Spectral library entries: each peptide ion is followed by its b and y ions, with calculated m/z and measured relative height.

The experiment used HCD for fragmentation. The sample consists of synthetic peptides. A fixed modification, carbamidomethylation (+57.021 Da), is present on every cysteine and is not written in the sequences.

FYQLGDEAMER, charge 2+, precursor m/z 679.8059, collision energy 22
175.119;700 y1
304.162;600 y2
311.139;2900 b2
435.202;800 y3
439.198;6201 b3
506.239;1100 y4
524.740;4599 y9^2+
552.282;1700 b4
606.272;1400 y10^2+
609.303;300 b5
635.282;1200 y5
724.330;400 b6
750.309;1300 y6
807.330;9999 y7
920.414;8100 y8
1048.473;4499 y9
1211.536;300 y10

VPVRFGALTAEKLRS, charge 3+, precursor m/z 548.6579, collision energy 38
106.050;300 y1
197.128;800 b2
252.169;300 y4^2+
262.151;700 y2
316.690;300 y5^2+
328.698;100 b6^2+
352.208;1100 y6^2+
364.216;300 b7^2+
375.235;1899 y3
402.732;1300 y7^2+
452.298;200 b4
459.274;200 y8^2+
471.282;200 b9^2+
503.330;3401 y4
596.838;200 y11^2+
599.366;100 b5
632.373;3999 y5
656.388;300 b6
674.888;400 y12^2+
703.410;5000 y6
724.423;1899 y13^2+
727.425;3501 b7
772.949;9999 y14^2+
804.457;3798 y7
840.509;1600 b8
917.541;400 y8
941.557;300 b9
1045.600;200 y10
1192.668;200 y11

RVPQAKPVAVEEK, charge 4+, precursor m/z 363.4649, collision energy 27
147.113;3823 y1
177.118;147 b3^2+
241.148;441 b4^2+
252.637;1765 y4^2+
256.177;8969 b2
276.155;4265 y2
288.155;147 y5^2+
340.714;294 b6^2+
353.230;294 b3
386.216;735 y7^2+
389.240;3235 b7^2+
399.228;441 y11^3+
405.198;6030 y3
438.774;9999 b8^2+
450.263;441 y8^2+
474.293;7646 b9^2+
481.288;2206 b4
504.266;6913 y4
523.827;441 b10^2+
552.325;4265 b5
575.304;2793 y5
674.372;294 y6
680.420;4265 b6
771.425;2353 y7

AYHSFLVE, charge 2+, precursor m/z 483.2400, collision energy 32
148.060;9999 y1
235.108;200 b2
247.129;2300 y2
372.167;3100 b3
459.199;2300 b4
606.267;4499 b5
719.351;7299 b6
818.420;800 b7

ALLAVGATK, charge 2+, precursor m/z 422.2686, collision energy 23
147.113;100 y1
185.128;7997 b2
248.160;400 y2
298.213;1899 b3
319.198;200 y3
330.208;2600 y7^2+
369.250;700 b4
376.219;1700 y4
386.750;600 y8^2+
468.318;100 b5
475.287;2900 y5
546.325;6000 y6
659.409;9999 y7
772.493;200 y8

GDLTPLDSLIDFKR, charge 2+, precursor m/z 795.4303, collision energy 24
175.119;300 y1
286.140;1800 b3
303.214;100 y2
387.187;3601 b4
450.282;600 y3
565.309;600 y4
597.324;200 b6
602.340;9999 y10^2+
652.864;1999 y11^2+
678.393;500 y5
709.406;1300 y12^2+
712.351;300 b7
791.477;300 y6
878.509;1000 y7
993.536;700 y8
1106.620;300 y9
1140.578;100 b11
1203.673;5400 y10
1304.721;300 y11

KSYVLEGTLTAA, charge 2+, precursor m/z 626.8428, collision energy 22
161.092;6879 y2
262.140;3979 y3
439.735;645 b8^2+
478.266;3547 b4
496.277;968 b9^2+
533.293;1290 y6
546.800;6450 b10^2+
582.319;3332 b11^2+
591.350;2688 b5
662.336;1075 y7
720.393;3332 b6
775.420;1936 y8
777.414;538 b7
878.462;2258 b8
991.546;8066 b9
1092.594;9999 b10
1163.631;645 b11